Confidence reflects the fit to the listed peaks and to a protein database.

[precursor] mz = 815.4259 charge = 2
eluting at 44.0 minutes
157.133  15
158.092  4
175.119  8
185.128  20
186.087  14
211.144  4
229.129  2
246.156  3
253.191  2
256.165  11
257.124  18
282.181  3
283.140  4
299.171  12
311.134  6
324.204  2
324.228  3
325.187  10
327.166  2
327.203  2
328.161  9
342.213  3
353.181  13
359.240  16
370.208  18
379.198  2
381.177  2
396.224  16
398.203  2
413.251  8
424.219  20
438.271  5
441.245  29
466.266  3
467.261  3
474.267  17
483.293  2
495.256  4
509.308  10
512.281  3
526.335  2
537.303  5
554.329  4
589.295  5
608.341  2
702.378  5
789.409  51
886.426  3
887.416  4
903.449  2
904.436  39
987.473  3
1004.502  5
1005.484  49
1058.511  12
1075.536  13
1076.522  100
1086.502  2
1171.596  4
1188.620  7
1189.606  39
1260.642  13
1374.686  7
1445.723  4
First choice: ALANAIATN[+0.9840]SIDDLAR
Confidence: 0.99
PTMs: deamidation on N9
Theoretical neutral mass: 1628.8370 Da
Precursor mass error: +0.2 ppm
Intensity explained: 82%
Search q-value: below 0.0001
Residues whose order the peaks leave open: A1-L2
Fragment matches:
| m/z | ion |
|---|---|
| 157.133 | a2 |
| 158.092 | y1-NH3 |
| 175.119 | y1 |
| 185.128 | b2 |
| 186.087 | int AN |
| 229.129 | y2-NH3 |
| 246.156 | y2 |
| 256.165 | b3 |
| 257.124 | int ANA |
| 299.171 | int LAN |
| 342.213 | y3-NH3 |
| 353.181 | b4-NH3 |
| 359.240 | y3 |
| 370.208 | b4 |
| 413.251 | a5 |
| 424.219 | b5-NH3 |
| 441.245 | b5 |
| 474.267 | y4 |
| 526.335 | a6 |
| 537.303 | b6-NH3 |
| 554.329 | b6 |
| 589.295 | y5 |
| 608.341 | b7-NH3 |
| 702.378 | y6 |
| 789.409 | y7 |
| 886.426 | y8-H2O |
| 887.416 | y8-NH3 |
| 904.436 | y8 |
| 987.473 | y9-H2O |
| 1005.484 | y9 |
| 1058.511 | y10-H2O |
| 1076.522 | y10 |
| 1171.596 | y11-H2O |
| 1189.606 | y11 |
| 1260.642 | y12 |
| 1374.686 | y13 |
| 1445.723 | y14 |

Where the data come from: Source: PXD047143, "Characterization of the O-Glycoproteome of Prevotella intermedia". Sample source (organism): Prevotella intermedia ATCC 25611 = DSM 20706. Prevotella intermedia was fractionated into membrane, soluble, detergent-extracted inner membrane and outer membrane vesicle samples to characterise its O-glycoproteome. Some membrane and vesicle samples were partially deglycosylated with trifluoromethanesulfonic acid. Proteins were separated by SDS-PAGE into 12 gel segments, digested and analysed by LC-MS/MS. Recorded for this sample: strain: ATCC 25611. Proteolytic enzyme: trypsin. Source instrument: Orbitrap Fusion Lumos.